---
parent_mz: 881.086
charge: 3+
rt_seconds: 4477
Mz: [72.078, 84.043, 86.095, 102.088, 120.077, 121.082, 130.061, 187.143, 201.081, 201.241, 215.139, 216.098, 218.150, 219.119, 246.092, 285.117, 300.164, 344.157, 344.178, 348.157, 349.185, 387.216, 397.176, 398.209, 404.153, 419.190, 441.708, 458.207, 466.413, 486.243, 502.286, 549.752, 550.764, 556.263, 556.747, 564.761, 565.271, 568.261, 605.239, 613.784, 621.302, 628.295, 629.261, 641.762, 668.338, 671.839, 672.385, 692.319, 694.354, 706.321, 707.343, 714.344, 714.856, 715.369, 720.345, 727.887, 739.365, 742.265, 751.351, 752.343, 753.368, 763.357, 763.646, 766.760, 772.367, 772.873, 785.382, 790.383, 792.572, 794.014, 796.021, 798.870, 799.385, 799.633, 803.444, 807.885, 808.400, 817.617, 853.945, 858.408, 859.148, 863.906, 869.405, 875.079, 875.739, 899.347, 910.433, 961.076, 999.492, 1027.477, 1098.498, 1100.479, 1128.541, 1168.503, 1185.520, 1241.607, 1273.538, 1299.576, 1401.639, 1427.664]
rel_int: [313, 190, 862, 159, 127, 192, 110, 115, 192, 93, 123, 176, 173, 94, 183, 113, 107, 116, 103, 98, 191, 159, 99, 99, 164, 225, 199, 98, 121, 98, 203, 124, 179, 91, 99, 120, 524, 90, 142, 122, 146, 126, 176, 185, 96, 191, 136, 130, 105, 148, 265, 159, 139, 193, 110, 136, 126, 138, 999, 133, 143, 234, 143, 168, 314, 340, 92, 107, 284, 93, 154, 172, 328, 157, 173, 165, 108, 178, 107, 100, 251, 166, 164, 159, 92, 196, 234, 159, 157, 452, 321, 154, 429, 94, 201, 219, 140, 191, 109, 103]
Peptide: AYHEQLSVAEITNSAFEPSSMMAK 90%
Elemental formula: C114H177N29O39S2 | Monoisotopic mass: 2640.2200 Da | Neutral mass: 2640.236 Da | Order not shown by the fragments: A1-Q5, L6-A9, F16-E17, P18-M21, A23-K24
Peak labels: immonium V = 72.078 | immonium E-H2O = 84.043 | immonium L/I = 86.095 | y2 = 218.150 | a3 = 344.178 | int(AFE) = 348.157 | y3 = 349.185 | y10++ = 549.752 | b10-NH3++ = 556.263 | b10++ = 564.761 | int(PSSMMA) = 605.239 | b11++ = 621.302 | b5 = 629.261 | b12++ = 671.839 | b13-NH3++ = 720.345 | y7 = 751.351 | b14-H2O++ = 763.357 | b14++ = 772.367 | b14++ isotope = 772.873 | b15-NH3++ = 799.385 | b15++ = 807.885 | prec-H2O+++ = 875.079 | b8-H2O = 910.433 | b9 = 999.492 | y9 = 1027.477 | y10 = 1098.498 | b10 = 1128.541 | y11-NH3 = 1168.503 | y11 = 1185.520 | b11 = 1241.607 | y12 = 1299.576

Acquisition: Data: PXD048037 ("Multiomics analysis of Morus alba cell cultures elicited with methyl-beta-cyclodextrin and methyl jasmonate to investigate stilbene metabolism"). The sample comes from Morus alba. Sample conditions: material: suspension culture cells; extract: total protein, phenol extraction, tryptic digest; treatment: control (unelicited); time: 24 h. Protein digestion was performed with trypsin. Run on 6550 iFunnel Q-TOF LC/MS, fragmented with CID.